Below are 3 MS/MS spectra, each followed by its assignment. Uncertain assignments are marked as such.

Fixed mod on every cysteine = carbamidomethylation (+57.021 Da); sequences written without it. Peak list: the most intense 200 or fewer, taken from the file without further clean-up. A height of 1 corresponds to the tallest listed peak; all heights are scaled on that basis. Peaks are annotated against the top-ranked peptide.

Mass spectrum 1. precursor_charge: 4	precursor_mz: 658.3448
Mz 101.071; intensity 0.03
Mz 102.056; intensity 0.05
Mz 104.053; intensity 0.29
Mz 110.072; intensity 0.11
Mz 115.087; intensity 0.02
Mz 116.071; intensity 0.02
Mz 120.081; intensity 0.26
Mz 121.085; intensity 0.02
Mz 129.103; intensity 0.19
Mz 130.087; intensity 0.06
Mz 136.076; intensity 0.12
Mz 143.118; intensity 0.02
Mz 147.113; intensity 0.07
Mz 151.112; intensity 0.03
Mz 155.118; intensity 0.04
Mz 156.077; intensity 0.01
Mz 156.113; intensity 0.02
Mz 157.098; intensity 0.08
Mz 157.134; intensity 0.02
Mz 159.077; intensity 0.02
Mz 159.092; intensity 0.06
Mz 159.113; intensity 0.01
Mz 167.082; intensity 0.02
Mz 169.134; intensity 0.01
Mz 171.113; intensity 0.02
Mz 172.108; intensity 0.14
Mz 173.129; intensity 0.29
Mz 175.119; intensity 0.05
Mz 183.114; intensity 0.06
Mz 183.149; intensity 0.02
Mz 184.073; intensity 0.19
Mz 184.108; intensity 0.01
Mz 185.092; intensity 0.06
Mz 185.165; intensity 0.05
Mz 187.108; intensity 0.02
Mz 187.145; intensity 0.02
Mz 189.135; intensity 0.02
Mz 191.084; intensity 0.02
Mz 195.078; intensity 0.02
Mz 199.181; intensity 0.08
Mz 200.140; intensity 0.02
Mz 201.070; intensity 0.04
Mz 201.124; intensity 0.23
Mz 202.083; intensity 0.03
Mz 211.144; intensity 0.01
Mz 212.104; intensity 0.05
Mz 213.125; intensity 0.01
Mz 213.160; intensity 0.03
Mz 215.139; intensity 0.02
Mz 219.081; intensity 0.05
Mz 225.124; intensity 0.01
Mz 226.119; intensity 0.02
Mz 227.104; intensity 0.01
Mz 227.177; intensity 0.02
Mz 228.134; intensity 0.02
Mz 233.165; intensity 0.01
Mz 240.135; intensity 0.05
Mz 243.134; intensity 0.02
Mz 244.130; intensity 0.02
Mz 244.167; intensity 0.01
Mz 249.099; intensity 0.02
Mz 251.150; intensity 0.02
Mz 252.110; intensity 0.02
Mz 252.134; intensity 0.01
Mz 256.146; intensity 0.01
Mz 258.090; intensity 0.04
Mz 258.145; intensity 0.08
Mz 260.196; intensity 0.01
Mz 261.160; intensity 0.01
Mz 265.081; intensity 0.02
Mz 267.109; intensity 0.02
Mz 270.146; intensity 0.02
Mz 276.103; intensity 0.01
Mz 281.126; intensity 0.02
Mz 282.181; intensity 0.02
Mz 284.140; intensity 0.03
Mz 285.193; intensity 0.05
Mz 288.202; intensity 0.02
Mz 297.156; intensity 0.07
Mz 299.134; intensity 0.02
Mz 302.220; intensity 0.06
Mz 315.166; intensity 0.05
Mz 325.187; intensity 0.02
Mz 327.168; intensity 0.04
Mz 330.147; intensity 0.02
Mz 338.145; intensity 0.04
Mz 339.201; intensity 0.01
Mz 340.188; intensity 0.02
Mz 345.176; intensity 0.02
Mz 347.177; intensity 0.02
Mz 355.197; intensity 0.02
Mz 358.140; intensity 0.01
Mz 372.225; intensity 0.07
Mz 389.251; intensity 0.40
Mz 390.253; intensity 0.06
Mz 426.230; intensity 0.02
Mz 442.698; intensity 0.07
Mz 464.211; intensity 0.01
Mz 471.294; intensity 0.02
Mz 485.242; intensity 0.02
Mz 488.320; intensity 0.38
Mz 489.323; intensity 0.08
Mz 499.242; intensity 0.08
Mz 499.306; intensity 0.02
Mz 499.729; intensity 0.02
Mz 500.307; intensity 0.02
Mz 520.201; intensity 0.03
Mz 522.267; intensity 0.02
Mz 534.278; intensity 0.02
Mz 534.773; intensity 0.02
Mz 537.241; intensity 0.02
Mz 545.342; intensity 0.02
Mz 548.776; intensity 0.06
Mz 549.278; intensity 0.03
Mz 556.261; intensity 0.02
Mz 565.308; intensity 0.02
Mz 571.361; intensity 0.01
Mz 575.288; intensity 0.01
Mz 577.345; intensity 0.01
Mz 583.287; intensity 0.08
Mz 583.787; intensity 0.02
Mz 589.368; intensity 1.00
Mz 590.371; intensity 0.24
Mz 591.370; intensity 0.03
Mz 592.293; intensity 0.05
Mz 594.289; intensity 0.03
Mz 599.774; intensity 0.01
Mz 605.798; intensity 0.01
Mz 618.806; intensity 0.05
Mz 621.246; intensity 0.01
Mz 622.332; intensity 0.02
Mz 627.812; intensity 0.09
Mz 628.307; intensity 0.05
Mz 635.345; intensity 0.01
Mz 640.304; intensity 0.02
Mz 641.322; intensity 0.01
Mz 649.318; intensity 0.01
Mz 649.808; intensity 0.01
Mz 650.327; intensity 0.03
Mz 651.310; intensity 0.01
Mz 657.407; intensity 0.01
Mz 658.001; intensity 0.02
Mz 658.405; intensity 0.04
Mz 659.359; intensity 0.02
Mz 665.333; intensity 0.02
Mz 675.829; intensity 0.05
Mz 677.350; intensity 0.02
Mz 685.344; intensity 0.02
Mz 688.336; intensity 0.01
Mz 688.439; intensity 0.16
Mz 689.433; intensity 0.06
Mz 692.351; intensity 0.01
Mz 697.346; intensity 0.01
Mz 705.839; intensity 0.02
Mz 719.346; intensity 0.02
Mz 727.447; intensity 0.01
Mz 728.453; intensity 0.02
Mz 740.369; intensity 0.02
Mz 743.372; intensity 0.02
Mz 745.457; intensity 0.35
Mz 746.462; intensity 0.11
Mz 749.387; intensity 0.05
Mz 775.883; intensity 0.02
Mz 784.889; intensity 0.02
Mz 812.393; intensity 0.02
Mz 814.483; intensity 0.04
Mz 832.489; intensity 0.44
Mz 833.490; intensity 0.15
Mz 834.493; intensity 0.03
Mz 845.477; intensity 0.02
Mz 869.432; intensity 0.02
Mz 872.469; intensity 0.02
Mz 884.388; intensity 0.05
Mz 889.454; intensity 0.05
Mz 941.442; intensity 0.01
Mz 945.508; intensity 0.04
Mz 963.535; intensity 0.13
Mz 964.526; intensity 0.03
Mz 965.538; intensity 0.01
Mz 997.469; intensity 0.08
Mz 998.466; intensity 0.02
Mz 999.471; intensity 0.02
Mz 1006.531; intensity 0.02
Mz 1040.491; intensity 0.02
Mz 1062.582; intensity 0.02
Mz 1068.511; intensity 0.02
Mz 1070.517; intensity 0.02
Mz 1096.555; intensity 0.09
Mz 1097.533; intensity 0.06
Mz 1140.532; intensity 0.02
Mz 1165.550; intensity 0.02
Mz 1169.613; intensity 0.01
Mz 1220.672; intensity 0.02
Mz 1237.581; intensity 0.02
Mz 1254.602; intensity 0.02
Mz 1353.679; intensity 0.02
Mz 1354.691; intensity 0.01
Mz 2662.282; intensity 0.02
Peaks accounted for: y1 189.135 | y2 302.220 | y3 389.251 | y4 488.320 | y5 589.368 | y6 688.439 | y7 745.457 | y8 832.489 | y9 963.535 | y12 1220.672 | b2 201.124 | b3 315.166 | b11++ 599.774 | b15++ 784.889 | y1-NH3 172.108 | y2-NH3 285.193 | y3-NH3 372.225 | y4-NH3 471.294 | y5-H2O 571.361 | y7-H2O 727.447 | y8-H2O 814.483 | b2-H2O 183.114 | b3-H2O 297.156 | b13-NH3++ 697.346 | b14-H2O++ 740.369 | b15-H2O++ 775.883 | a2 173.129 | internal GV-CO 129.103 | internal AV-CO 143.118 | internal GV 157.098 | internal SA 159.077 | internal VS-CO 159.113 | internal PS-H2O 167.082 | internal AV 171.113 | internal SN-H2O 184.073 | internal NP-CO 184.108 | internal PS 185.092 | internal LV-CO 185.165 | internal VS 187.108 | internal MS-CO 191.084 | internal LN-CO 200.140 | internal MS-H2O 201.070 | internal SN 202.083 | internal NP 212.104 | internal LV 213.160 | internal MS 219.081 | internal SGV-H2O 226.119 | internal LN 228.134 | internal VSA-H2O 240.135 | internal SGV 244.130 | internal HL 251.150 | internal NH 252.110 | internal MSG-H2O 258.090 | internal VSA 258.145 | internal MSG 276.103 | internal SNP-H2O 281.126 | internal SNP 299.134 | internal SGVT 345.176 | internal PSYGD 520.201 | imm. M 104.053 | imm. H 110.072 | imm. Y 136.076 | y3 isotope 390.253 | y4 isotope 489.323 | y5 isotope 590.371 | y5 2nd isotope 591.370 | y7 isotope 746.462 | y8 isotope 833.490 | y8 2nd isotope 834.493
Putative peptide: LSNPSYGDLNHLVSAVMSGVTVSLR(me) - 0.75

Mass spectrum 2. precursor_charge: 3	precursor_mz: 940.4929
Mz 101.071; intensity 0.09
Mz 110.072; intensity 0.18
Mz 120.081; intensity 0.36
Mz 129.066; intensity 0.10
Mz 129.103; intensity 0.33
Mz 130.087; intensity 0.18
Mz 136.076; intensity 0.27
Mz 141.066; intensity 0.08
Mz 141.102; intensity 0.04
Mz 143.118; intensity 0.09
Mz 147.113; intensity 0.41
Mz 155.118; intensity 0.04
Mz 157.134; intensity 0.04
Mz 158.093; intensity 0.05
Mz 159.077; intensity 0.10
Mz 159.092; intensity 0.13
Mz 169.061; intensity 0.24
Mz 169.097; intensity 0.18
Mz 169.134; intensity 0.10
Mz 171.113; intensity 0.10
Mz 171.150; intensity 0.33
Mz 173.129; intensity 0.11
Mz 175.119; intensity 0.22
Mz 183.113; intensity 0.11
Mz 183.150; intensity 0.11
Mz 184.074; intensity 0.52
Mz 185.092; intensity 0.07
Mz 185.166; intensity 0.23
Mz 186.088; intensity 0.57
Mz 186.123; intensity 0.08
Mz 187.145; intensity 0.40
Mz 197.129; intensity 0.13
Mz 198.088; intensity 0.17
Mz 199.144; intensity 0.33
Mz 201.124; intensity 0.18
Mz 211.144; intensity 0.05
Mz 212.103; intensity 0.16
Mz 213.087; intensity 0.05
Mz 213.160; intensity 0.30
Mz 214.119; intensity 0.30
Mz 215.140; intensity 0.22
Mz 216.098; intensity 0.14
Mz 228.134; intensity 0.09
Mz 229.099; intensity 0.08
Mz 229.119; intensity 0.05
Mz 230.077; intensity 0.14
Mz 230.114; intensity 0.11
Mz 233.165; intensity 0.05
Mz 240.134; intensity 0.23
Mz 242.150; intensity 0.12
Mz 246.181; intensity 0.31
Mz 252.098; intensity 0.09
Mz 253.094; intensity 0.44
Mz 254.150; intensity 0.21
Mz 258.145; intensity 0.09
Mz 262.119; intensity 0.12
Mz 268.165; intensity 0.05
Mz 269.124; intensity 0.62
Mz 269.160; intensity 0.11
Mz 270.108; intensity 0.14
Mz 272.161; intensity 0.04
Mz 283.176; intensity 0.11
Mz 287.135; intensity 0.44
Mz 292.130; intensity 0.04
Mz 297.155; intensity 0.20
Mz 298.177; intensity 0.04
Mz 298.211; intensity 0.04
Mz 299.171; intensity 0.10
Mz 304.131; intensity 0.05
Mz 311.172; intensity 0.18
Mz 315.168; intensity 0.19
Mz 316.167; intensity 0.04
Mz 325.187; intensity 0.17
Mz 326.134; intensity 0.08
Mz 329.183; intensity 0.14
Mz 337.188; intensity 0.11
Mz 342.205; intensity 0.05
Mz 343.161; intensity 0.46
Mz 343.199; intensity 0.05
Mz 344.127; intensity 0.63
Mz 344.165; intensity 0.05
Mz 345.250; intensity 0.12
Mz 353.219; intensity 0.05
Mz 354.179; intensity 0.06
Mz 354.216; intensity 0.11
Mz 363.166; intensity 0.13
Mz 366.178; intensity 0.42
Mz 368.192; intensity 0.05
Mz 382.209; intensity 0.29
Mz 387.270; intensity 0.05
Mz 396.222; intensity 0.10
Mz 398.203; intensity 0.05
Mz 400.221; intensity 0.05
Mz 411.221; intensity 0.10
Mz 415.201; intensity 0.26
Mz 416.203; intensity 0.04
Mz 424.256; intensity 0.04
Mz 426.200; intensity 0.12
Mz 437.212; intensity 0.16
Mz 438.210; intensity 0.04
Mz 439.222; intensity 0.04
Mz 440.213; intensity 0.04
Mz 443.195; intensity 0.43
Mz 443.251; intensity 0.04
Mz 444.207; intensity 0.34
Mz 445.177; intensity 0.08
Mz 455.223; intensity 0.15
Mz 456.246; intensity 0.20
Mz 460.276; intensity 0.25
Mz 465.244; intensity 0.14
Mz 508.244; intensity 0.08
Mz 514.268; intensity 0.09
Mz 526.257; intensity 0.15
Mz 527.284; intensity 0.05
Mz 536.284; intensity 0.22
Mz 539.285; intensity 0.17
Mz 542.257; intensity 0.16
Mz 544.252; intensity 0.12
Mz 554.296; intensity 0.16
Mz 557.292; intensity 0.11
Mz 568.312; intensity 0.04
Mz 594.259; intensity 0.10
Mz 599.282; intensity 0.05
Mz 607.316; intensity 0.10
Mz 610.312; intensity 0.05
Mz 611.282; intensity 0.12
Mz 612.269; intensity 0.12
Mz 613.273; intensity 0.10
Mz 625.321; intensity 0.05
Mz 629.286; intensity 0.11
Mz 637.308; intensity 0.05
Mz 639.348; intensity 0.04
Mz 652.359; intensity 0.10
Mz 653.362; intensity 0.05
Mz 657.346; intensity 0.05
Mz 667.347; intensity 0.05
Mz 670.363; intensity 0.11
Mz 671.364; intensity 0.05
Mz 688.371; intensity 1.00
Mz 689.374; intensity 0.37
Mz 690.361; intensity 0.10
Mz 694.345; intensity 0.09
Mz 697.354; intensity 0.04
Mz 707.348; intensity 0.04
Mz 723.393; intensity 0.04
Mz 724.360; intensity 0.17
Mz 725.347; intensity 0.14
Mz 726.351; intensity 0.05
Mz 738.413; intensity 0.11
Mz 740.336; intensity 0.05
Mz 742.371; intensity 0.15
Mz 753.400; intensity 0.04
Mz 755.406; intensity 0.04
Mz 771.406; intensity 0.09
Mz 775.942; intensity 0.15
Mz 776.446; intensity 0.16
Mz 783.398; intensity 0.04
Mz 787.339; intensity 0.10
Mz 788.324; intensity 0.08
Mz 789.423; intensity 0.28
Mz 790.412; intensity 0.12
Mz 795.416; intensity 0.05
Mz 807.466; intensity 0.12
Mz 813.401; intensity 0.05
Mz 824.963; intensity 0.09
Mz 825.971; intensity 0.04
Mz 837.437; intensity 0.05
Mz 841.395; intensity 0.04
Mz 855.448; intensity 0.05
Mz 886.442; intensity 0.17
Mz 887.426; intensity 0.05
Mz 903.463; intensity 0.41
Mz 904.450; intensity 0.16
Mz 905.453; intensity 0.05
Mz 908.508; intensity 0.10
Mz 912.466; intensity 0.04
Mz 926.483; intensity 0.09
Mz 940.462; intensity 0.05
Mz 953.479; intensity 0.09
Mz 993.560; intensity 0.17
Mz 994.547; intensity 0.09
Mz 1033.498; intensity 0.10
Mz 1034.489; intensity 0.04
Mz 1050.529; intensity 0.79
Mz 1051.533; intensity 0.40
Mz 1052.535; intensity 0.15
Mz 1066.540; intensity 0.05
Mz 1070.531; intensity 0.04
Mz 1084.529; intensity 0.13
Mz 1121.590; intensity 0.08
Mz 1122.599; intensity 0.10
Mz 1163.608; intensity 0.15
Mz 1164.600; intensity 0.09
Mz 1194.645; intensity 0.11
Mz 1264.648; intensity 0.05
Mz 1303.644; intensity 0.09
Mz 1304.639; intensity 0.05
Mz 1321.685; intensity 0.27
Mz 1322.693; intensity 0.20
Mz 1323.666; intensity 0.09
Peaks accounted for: y1 147.113 | y2 246.181 | y3 345.250 | y3++ 173.129 | y4 460.276 | y6 688.371 | y7 789.423 | y8 903.463 | y9 1050.529 | y10 1163.608 | y11 1264.648 | y12 1321.685 | b2 186.088 | b3 287.135 | b4 400.221 | b5 514.268 | b6 629.286 | b7 742.371 | b8 855.448 | b9 926.483 | y1-H2O 129.103 | y1-NH3 130.087 | y4-NH3 443.251 | y6-H2O 670.363 | y7-H2O 771.406 | y8-NH3 886.442 | y9-NH3 1033.498 | b2-NH3 169.061 | b3-H2O 269.124 | b3-NH3 270.108 | b4-H2O 382.209 | b6-H2O 611.282 | b6-NH3 612.269 | b7-H2O 724.360 | b7-NH3 725.347 | b8-H2O 837.437 | b11-H2O 1066.540 | a2 158.093 | internal GGT-H2O 198.088 | internal AGT-H2O 212.103 | internal VGG 214.119 | internal GGT 216.098 | internal AGT 230.114 | internal GTV-H2O 240.134 | internal IAG 242.150 | internal GTI-H2O 254.150 | internal GTV 258.145 | internal GTI 272.161 | internal IIA 298.211 | internal TIN-H2O 311.172 | internal GTVG 315.168 | internal QTI-H2O 325.187 | internal TIN 329.183 | internal DII 342.205 | internal IND 343.161 | internal QTI 343.199 | internal PMD 344.127 | internal FNT 363.166 | internal PMDV 443.195 | internal TIND 444.207 | internal TPMD 445.177 | internal INDI 456.246 | imm. Q 101.071 | imm. F 120.081 | internal IND isotope 344.165 | b6-NH3 isotope 613.273 | y6-H2O isotope 671.364 | y6 isotope 689.374 | b7-NH3 isotope 726.351 | y9 isotope 1051.533 | y9 2nd isotope 1052.535 | y12 isotope 1322.693
Putative peptide: GQTINDIIAGTVGGTVGTIFNTPMDVVK with an M+1 precursor - 0.99
PTMs: none

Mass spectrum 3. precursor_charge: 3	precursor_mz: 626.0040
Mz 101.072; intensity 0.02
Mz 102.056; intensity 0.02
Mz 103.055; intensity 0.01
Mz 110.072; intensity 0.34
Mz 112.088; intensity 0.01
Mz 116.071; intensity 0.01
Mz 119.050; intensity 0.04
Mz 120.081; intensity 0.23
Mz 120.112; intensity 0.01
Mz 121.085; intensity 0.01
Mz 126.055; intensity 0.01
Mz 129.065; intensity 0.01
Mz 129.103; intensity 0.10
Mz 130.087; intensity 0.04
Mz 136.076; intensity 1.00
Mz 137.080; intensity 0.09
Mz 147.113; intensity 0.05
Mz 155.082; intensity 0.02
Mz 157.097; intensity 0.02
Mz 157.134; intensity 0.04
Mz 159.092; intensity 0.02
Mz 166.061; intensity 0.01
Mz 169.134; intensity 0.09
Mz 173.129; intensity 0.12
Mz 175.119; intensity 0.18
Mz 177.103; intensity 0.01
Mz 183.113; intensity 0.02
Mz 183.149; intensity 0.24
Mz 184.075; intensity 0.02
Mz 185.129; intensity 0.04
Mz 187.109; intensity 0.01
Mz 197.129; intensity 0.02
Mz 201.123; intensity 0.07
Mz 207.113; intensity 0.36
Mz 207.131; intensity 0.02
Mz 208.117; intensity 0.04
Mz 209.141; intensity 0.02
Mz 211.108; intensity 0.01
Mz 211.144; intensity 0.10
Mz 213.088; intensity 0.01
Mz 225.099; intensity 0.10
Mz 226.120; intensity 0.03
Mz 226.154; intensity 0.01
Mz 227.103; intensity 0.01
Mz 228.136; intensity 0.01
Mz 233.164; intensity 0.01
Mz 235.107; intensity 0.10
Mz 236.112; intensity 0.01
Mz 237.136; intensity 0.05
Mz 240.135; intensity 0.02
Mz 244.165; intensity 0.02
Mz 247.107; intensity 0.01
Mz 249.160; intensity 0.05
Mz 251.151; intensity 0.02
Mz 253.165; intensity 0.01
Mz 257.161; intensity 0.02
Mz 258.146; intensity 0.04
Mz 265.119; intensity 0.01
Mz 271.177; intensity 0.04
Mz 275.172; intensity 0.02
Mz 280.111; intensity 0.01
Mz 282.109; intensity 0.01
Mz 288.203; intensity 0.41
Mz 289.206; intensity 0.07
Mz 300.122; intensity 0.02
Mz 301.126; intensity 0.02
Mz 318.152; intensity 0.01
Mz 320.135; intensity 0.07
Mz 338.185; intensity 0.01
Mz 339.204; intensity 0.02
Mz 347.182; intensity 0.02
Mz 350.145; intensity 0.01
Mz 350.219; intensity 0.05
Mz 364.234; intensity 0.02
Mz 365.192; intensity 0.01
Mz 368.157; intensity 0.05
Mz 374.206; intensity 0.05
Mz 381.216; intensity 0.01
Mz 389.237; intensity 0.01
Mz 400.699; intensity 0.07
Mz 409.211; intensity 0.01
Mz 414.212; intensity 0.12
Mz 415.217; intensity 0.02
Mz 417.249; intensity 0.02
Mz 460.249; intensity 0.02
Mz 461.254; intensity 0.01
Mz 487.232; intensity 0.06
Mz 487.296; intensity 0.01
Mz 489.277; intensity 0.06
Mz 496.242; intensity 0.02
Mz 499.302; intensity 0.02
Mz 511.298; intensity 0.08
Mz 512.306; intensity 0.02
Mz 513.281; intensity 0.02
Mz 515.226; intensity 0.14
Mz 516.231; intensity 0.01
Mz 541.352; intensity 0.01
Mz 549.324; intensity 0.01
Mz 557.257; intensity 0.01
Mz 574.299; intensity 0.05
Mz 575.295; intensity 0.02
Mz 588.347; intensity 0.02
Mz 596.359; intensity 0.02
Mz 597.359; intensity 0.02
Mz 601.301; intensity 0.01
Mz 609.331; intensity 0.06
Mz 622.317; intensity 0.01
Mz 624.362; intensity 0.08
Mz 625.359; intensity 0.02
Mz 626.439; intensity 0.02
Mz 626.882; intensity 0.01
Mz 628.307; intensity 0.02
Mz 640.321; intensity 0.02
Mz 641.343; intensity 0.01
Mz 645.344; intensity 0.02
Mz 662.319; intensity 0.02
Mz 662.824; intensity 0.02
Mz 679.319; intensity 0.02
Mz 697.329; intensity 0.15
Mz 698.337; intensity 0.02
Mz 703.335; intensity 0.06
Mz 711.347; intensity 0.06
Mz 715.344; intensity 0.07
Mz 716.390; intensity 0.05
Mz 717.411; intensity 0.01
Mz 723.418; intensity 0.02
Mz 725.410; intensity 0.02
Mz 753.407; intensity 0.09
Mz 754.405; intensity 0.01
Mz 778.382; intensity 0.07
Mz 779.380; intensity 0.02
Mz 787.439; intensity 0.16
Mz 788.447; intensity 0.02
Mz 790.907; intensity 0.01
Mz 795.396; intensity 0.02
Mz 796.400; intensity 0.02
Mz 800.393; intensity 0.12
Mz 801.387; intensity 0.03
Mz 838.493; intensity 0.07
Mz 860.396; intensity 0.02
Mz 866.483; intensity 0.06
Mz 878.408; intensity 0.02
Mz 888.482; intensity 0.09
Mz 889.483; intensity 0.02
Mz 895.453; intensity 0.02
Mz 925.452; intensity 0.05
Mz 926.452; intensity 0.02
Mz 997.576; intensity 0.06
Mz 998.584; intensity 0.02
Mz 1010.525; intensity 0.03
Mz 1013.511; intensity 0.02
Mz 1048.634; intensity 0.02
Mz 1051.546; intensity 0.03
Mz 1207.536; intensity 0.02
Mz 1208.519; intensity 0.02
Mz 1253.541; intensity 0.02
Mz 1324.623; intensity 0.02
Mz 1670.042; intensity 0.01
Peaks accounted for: y1 175.119 | y2 338.185 | y8++ 549.324 | b2 226.154 | b4 460.249 | b5 574.299 | b7 778.382 | imm. R-NH3 112.088 | imm. F 120.081 | imm. Y 136.076 | imm. F isotope 121.085 | imm. Y isotope 137.080 | b7 isotope 779.380
Putative peptide: KPFSNGFVKNRYVYR with an M+1 precursor - 0.15 or RPGMPTIIPIPGASSPER - 0.10
Another sequence also explains some of the peaks.

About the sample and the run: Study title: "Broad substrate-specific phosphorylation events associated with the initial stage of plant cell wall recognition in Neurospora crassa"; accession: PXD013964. Species sampled: Neurospora crassa. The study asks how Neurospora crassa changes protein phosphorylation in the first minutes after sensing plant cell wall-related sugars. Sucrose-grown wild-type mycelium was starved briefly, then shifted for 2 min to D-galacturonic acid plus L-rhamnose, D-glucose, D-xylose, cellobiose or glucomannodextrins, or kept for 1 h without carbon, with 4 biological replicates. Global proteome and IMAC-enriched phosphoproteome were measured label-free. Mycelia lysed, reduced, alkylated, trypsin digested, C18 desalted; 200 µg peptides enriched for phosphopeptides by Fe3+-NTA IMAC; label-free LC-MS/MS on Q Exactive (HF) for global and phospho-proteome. Experimental condition: strain: FGSC 2489; genotype: wild type; medium: Vogel's salts, pre-grown on 2% sucrose; treatment: D-galacturonic acid + L-rhamnose; dose: 1 mM each; time: 2 minute. Cleaved with trypsin.